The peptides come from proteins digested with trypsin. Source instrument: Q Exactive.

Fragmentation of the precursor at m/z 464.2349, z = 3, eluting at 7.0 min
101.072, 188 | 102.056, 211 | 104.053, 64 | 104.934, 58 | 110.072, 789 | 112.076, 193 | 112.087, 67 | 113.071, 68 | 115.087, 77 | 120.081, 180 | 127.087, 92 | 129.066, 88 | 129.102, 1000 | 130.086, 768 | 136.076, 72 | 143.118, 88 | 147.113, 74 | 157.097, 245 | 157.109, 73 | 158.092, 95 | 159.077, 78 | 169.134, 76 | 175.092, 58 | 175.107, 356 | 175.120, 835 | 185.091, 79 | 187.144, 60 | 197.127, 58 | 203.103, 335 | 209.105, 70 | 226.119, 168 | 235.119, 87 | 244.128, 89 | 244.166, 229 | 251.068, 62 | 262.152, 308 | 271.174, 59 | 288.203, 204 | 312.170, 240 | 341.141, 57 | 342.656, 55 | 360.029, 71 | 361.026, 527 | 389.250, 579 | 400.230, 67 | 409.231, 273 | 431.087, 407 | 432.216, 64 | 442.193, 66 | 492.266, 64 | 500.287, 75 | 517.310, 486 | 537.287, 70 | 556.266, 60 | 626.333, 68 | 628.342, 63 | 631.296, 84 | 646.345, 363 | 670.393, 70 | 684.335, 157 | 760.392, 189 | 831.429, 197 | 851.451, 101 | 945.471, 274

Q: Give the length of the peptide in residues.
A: Number of residues: 12.

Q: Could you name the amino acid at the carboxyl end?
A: Arginine [R].

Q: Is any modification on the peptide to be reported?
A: Nope.

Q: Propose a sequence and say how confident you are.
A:
1. TTDKNANEQTLR (99%)

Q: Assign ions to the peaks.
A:
175.120: y1+
288.203: y2+
389.250: y3+
517.310: y4+
646.345: y5+
760.392: y6+
831.429: y7+
945.471: y8+
537.287: y9++
203.103: b2+
631.296: b6+
157.109: y1-H2O+
158.092: y1-NH3+
271.174: y2-NH3+
500.287: y4-NH3+
628.342: y5-H2O+
185.091: b2-H2O+
175.107: a2+
101.072: immonium Q
102.056: immonium E
112.087: immonium R-NH3